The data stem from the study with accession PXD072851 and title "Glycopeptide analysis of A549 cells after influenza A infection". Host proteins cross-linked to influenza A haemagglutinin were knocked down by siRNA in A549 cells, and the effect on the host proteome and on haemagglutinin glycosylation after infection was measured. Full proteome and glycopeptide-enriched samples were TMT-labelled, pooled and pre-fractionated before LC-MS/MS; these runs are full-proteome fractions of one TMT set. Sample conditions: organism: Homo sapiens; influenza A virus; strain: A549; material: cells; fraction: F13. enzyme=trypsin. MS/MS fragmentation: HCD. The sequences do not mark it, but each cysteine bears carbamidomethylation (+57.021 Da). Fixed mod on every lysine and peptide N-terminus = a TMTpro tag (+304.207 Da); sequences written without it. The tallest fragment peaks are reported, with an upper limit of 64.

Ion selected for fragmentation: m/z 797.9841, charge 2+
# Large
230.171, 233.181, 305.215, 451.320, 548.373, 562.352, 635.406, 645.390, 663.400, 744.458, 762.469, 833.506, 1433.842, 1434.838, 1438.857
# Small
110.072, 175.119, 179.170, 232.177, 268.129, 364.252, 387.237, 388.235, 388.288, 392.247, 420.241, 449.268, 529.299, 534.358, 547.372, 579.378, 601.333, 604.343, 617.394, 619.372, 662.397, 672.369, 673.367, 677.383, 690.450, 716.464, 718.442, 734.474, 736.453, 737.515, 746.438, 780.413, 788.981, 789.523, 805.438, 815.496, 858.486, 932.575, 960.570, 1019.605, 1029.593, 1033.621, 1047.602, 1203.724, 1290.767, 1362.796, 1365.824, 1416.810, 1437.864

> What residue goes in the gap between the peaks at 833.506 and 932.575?
With a residue mass of 99.068, valine (V) matches the gap of 99.069.

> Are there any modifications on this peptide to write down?
No, none.

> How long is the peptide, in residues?
10 residues in total.

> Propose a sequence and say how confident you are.
#1 SGLTVPTSPK (confidence 0.99)

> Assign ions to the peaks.
intact tag 305.215
a1 364.252
b1 392.247
b2 449.268
y1 451.320
a3 534.358
y2 548.373
b3 562.352
y3-H2O 617.394
y3 635.406
b4-H2O 645.390
b4 663.400
y4-H2O 718.442
a5 734.474
y4 736.453
b5-H2O 744.458
b5 762.469
prec-H2O++ 788.981
y5-H2O 815.496
y5 833.506
y6 932.575
b7 960.570
a8 1019.605
b8-H2O 1029.593
y7 1033.621
b8 1047.602
y9 1203.724

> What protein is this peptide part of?
Programmed cell death protein 4 (PDCD4, Q53EL6, Homo sapiens), residues 87 to 96.

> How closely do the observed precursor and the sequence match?
Error -3.2 ppm vs. calculated m/z 797.9866.

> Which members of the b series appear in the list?
b1, b2, b3, b4, b5, b7 and b8.